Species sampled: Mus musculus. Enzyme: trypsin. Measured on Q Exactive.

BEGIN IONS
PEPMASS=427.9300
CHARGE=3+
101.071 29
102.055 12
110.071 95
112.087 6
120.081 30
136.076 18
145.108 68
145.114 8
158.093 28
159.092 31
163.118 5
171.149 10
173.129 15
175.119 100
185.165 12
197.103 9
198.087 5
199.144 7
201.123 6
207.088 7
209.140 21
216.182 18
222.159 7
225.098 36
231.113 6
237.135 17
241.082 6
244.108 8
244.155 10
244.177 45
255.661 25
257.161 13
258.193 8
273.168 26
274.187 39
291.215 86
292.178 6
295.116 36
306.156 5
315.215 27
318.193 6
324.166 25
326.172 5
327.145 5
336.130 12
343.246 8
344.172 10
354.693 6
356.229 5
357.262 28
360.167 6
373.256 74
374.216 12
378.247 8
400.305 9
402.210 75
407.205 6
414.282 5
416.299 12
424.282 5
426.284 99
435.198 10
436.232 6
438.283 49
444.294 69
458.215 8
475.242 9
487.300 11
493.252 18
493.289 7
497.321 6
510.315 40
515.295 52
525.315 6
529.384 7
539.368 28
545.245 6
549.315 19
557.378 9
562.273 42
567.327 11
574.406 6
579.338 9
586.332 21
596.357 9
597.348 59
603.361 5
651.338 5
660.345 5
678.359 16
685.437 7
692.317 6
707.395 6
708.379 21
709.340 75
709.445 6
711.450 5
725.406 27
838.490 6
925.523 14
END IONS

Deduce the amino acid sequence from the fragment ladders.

The neutral mass is 1280.768 Da for the 3+ precursor at m/z 427.9300.

y ladder, starting at 19.018 for water plus a proton, read from the C-terminus:
y1 175.119: +156.101 = R
y2 274.187: +99.068 = V
y3 373.256: +99.069 = V
y4 510.315: +137.059 = H
y5 597.348: +87.033 = S
y6 725.406: +128.058 = Q
y7 838.490: +113.084 = L/I
y8 925.523: +87.033 = S
End of the y ladder to MH+: 356.25 = a mass that would fit L/I + V, after taking off the terminal +144.10

b series, N-terminal residue first, counted from a proton (1.007):
b1 244.177: +243.170 = V with the terminal +144.10
b2 357.262: +113.085 = L/I
b3 444.294: +87.032 = S
b4 557.378: +113.084 = L/I
b5 685.437: +128.059 = Q

Answer: the peptide is [+144.1021]-VLSIQSHVVR, with calculated mass 1280.769 Da. Note that the steps do not separate L from I.

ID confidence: near certain, 99%
Assignments:
- 175.119: y1
- 426.284: b3-18
- 110.071: imm H
- 373.256: y3
- 444.294: b3
- 145.108: whole tag
- 597.348: y5
- 244.177: b1
- 510.315: y4
- 274.187: y2
- 225.098: int. SH
- 101.071: imm Q
- 539.368: b4-18
- 158.093: y1-17
- 357.262: b2
- 725.406: y6
- 324.166: int. SHV
- 255.661: y4^2
- 209.140: int. HV-28
- 708.379: y6-17
- 216.182: a1
- 237.135: int. HV
- 173.129: int. LS-28
- 925.523: y8
- 257.161: y2-17
- 416.299: a3
- 171.149: int. VV-28
- 197.103: int. SH-28
- 579.338: y5-18
- 557.378: b4
- 685.437: b5
- 529.384: a4
- 199.144: int. VV
- 207.088: int. SH-18
- 493.289: y4-17
- 354.693: y6-17^2
- 112.087: imm R-17
- 201.123: int. LS
- 838.490: y7
- 707.395: y6-18
- 356.229: y3-17
- 306.156: int. SHV-18